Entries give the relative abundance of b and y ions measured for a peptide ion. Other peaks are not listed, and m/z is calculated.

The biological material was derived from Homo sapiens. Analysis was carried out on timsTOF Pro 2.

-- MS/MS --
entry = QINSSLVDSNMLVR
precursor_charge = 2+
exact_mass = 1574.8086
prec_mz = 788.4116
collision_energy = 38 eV
#mz,Abund,ion
274.187,100,y2
356.193,63,b3
443.225,19,b4
530.257,50,b5
632.355,36,y5
719.387,36,y6
834.414,21,y7
933.482,53,y8
1046.566,53,y9
1133.598,33,y10
1334.673,46,y12

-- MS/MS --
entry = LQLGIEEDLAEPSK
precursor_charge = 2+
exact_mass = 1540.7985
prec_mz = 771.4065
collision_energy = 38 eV
#mz,Abund,ion
242.150,52,b2
331.198,93,y3
355.234,72,b3
412.255,100,b4
460.240,60,y4
525.340,55,b5
531.277,63,y5
759.388,31,y7
888.431,53,y8
1017.474,20,y9
1082.573,34,b10
1130.558,35,y10
1187.579,39,y11
1211.615,26,b11
1300.663,86,y12
1308.668,55,b12

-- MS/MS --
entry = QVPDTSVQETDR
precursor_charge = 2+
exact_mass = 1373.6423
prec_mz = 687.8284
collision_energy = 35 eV
#mz,Abund,ion
228.134,45,b2
520.236,48,y4
648.295,38,y5
747.363,40,y6
834.395,17,y7
935.443,100,y8
1050.470,7,y9
1147.523,61,y10

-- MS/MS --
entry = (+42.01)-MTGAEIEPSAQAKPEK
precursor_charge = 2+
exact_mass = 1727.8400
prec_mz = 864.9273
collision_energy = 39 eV
#mz,Abund,ion
275.106,22,b2
332.127,64,b3
373.208,94,y3
403.165,84,b4
532.207,100,b5
572.340,59,y5
645.291,68,b6
700.399,9,y6
858.468,8,y8
955.521,65,y9
1084.563,84,y10
1197.647,59,y11
1326.690,9,y12
1454.749,47,y14

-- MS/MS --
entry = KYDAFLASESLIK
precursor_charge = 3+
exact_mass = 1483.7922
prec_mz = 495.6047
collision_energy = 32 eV
#mz,Abund,ion
260.197,58,y2
292.166,83,b2
407.193,68,b3
460.313,100,y4
478.230,22,b4
589.356,9,y5
597.324,57,y11++
625.298,99,b5
676.388,61,y6
738.382,54,b6
747.425,43,y7
809.419,54,b7
860.509,35,y8

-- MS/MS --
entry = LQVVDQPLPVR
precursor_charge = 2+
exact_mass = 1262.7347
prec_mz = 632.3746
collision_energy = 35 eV
#mz,Abund,ion
242.150,35,b2
274.187,8,y2
341.218,47,b3
371.240,19,y3
440.287,6,b4
484.324,13,y4
555.314,11,b5
581.377,67,y5
683.372,6,b6
709.436,52,y6
780.425,8,b7
824.462,36,y7
893.509,6,b8
923.531,100,y8
1022.599,55,y9
1150.658,6,y10